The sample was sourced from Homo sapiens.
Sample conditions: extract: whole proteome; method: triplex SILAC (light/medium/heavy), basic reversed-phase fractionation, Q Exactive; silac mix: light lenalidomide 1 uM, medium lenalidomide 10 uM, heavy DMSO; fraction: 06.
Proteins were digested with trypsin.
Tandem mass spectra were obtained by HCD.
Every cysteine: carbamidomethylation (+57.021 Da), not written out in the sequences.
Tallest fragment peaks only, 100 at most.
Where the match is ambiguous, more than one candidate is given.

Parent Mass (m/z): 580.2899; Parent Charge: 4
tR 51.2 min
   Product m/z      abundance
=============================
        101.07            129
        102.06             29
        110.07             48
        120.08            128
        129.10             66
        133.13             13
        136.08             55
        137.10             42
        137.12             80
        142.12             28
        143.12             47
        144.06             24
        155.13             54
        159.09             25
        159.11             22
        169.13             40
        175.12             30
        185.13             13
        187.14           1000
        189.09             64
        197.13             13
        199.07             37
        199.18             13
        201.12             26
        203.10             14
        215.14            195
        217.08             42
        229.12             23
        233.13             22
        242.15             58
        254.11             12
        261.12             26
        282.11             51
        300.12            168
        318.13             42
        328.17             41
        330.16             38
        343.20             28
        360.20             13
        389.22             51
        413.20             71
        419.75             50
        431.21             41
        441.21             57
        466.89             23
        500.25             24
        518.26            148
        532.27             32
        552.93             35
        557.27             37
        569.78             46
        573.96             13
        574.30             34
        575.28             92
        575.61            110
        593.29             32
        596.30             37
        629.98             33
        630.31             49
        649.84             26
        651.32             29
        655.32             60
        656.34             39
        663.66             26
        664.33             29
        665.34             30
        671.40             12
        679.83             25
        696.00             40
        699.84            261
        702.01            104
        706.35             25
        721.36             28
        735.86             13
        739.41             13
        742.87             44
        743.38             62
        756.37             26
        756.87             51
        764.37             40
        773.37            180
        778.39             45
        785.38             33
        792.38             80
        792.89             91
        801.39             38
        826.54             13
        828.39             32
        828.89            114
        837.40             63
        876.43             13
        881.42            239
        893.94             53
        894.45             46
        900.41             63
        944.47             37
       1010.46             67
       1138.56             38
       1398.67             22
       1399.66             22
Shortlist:
- TLDTTLQFPYKEPEHSAGQR | almost certain
Molecular formula: C102H156N28O34
Calculated mass: 2317.1339 Da
Precursor error: -1.5 ppm
Intensity explained: 68%
Bond coverage: 16 of 19
Organism: Homo sapiens
Peak identities:
175.12  y1
360.20  y3
518.26  y5
655.32  y6
328.17  y6 2+
881.42  y8
441.21  y8 2+
1010.46  y9
1138.56  y10
569.78  y10 2+
651.32  y11 2+
1398.67  y12
699.84  y12 2+
466.89  y12 3+
773.37  y13 2+
837.40  y14 2+
893.94  y15 2+
596.30  y15 3+
663.66  y17 3+
702.01  y18 3+
215.14  b2
330.16  b3
431.21  b4
944.47  b16 2+
764.37  y13-H2O 2+
828.39  y14-H2O 2+
828.89  y14-NH3 2+
197.13  b2-H2O
413.20  b4-H2O
756.37  b7-NH3
187.14  a2
189.09  int(DT-CO)
199.07  int(DT-H2O)
201.12  int(LD-CO)
203.10  int(TT)
217.08  int(DT)
229.12  int(LD)
233.13  int(PY-CO)
242.15  int(LQ)
261.12  int(PY)
300.12  int(DTT-H2O)
318.13  int(DTT)
343.20  int(TLQ)
389.22  int(LQF)
101.07  Imm-Q
102.06  Imm-E
110.07  Imm-H
120.08  Imm-F
136.08  Imm-Y